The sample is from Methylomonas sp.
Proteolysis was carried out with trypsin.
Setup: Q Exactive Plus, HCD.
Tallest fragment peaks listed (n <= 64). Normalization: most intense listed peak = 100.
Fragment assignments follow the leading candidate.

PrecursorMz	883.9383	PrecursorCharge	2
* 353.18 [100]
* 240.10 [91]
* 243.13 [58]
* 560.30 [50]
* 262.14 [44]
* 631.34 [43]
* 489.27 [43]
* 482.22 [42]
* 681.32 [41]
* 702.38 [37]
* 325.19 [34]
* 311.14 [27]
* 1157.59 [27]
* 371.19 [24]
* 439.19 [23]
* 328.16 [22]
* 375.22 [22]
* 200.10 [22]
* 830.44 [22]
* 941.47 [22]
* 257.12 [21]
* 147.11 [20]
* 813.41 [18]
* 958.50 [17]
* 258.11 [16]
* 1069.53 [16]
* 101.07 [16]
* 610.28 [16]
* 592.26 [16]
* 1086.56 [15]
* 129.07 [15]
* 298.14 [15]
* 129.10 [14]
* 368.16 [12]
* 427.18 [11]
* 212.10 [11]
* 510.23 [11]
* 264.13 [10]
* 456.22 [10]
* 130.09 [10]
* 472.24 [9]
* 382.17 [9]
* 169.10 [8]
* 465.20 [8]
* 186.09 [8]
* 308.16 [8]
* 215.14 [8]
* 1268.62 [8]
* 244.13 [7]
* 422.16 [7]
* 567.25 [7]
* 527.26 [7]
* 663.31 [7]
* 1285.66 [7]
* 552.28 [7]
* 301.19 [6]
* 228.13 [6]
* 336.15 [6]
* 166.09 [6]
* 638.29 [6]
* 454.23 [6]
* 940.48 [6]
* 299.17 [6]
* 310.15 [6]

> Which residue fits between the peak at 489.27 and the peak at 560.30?
The spacing of 71.03 matches alanine (A), whose residue mass is 71.04.

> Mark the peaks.
b3 (353.18); b2 (240.10); int. LE (243.13); y5 (560.30); y2 (262.14); y6 (631.34); y4 (489.27); b4 (482.22); b6 (681.32); y7 (702.38); a3 (325.19); y11 (1157.59); int. QLE (371.19); int. QAQ (328.16); y3 (375.22); int. QA (200.10); y8 (830.44); y9-NH3 (941.47); int. QQ (257.12); y1 (147.11); y8-NH3 (813.41); y9 (958.50); int. EQ (258.11); y10-NH3 (1069.53); imm Q (101.07); b5 (610.28); y10 (1086.56); y1-H2O (129.10); a2 (212.10); int. QAQQ (456.22); y1-NH3 (130.09); y4-NH3 (472.24); b4-NH3 (465.20); int. AN (186.09); int. LE-CO (215.14); y12-NH3 (1268.62); b6-H2O (663.31); y12 (1285.66); int. NL (228.13); b3-NH3 (336.15); a4 (454.23); y9-H2O (940.48); int. ANL (299.17)

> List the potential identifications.
[-17.0265]-QQLEQAQQQAAANLDK
Confidence: 99%

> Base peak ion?
m/z 353.18 is assigned as b3, that is, the first 3 residues (QQL), charge 1+.